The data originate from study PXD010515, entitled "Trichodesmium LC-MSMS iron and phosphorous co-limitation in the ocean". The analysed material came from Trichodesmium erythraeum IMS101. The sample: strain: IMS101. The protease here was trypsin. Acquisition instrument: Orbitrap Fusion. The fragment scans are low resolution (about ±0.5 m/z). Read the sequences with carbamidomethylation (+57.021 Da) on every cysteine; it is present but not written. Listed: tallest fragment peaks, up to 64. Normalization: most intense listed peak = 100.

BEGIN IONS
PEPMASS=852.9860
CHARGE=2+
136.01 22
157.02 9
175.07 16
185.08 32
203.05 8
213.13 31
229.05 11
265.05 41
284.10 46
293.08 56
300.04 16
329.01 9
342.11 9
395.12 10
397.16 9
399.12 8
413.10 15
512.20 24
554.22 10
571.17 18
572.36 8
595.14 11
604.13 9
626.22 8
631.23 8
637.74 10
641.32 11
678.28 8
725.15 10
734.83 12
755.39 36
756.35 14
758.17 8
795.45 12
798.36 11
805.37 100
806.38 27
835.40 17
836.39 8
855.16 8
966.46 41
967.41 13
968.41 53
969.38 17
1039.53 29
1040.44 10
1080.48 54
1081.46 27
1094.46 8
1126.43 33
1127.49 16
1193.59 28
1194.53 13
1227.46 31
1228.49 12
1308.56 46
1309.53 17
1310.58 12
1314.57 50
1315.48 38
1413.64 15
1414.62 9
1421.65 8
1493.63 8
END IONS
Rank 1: VIAIDINNPPSPSLVR (confident, 99%)
Modified residues: none
Monoisotopic mass: 1703.9570 Da
Matched intensity: 41%
Bond coverage: 9 of 15
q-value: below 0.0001
Order not shown by the fragments: V1-I2, N8-P9, P10-S11, P12-V15
Fragment assignments: 175.07 -> y1 | 571.17 -> y5 | 755.39 -> y7 | 966.46 -> y9 | 1080.48 -> y10 | 1193.59 -> y11 | 1308.56 -> y12 | 1421.65 -> y13 | 213.13 -> b2 | 284.10 -> b3 | 397.16 -> b4 | 512.20 -> b5 | 157.02 -> y1-H2O | 554.22 -> y5-NH3 | 641.32 -> y6-NH3 | 1413.64 -> b14-H2O | 185.08 -> a2 | 835.40 -> b8-H2O or y8-NH3 | 572.36 -> y5+i | 756.35 -> y7+i | 967.41 -> y9+i | 1081.46 -> y10+i | 1194.53 -> y11+i | 1309.53 -> y12+i